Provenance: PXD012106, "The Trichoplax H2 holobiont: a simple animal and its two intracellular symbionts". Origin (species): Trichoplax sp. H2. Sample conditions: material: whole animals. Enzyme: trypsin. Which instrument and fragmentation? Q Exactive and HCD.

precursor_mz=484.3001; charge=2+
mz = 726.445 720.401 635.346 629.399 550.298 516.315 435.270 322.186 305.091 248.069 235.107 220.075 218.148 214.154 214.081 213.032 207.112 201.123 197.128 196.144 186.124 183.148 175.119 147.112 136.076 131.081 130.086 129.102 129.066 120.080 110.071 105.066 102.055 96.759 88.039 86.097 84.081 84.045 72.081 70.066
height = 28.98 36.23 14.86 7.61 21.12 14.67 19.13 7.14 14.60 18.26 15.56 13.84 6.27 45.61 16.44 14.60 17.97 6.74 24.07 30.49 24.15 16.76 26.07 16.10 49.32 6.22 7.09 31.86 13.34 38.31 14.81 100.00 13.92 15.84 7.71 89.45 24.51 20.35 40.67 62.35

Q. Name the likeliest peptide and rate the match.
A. QIPLIVER, 0.98

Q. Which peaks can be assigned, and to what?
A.
  86.097 imm. L/I
  70.066 imm. P
  214.154 a(2)
  72.081 imm. V
  726.445 y(6)
  175.119 y(1)
  84.045 imm. E-H2O
  516.315 y(4)
  102.055 imm. E
  629.399 y(5)
Probably co-isolated: SC[Carbamidomethyl]GIDIFR/2 at m/z 484.24, with b(2) 248.069, b(3) 305.091, y(2) 322.186, y(3) 435.270, y(4) 550.298, y(6) 720.401